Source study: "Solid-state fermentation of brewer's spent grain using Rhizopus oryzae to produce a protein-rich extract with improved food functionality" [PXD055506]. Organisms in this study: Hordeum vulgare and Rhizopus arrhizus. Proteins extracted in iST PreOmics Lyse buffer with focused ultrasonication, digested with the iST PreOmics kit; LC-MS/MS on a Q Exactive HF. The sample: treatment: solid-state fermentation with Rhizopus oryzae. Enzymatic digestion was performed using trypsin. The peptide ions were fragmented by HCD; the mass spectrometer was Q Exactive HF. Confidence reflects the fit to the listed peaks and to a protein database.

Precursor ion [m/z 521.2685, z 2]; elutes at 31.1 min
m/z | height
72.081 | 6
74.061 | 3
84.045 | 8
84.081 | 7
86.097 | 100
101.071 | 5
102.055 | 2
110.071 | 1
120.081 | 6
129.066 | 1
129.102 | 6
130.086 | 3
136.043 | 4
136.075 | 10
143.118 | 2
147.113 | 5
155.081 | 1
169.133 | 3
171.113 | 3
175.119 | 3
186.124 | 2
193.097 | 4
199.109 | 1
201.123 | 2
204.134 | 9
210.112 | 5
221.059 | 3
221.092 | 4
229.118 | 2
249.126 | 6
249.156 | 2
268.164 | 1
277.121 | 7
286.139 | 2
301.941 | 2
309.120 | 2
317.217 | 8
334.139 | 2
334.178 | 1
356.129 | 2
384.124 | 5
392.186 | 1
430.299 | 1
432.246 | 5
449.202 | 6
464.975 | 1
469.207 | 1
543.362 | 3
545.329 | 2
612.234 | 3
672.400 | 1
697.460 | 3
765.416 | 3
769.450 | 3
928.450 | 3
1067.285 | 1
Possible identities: {"IM(diox)GYIDIGK": "90%"}
Chemical formula: C46H76N10O15S
Monoisotopic mass: 1040.5212 Da
Mass error: +1.2 ppm
Bonds covered: 8 of 8
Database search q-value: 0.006
Observed mass: 1040.522 Da
Residues the ladder does not order: none
Labelled peaks: 147.113 y(1)+, 204.134 y(2)+, 317.217 y(3)+, 432.246 y(4)+, 545.329 y(5)+, 765.416 y(7)+, 928.450 y(8)+, 277.121 b(2)+, 334.139 b(3)+, 129.102 y(1)-H2O+, 130.086 y(1)-NH3+, 186.124 y(2)-H2O+, 249.126 a(2)+, 143.118 int. IG-CO, 171.113 int. IG, 193.097 int. GY-CO, 201.123 int. ID-CO, 221.059 int. M(diox)G, 221.092 int. GY, 229.118 int. ID, 286.139 int. DIG, 334.178 int. GYI, 384.124 int. M(diox)GY, 449.202 int. GYID, 84.081 imm(K-NH3), 86.097 imm(L/I), 136.075 imm(Y)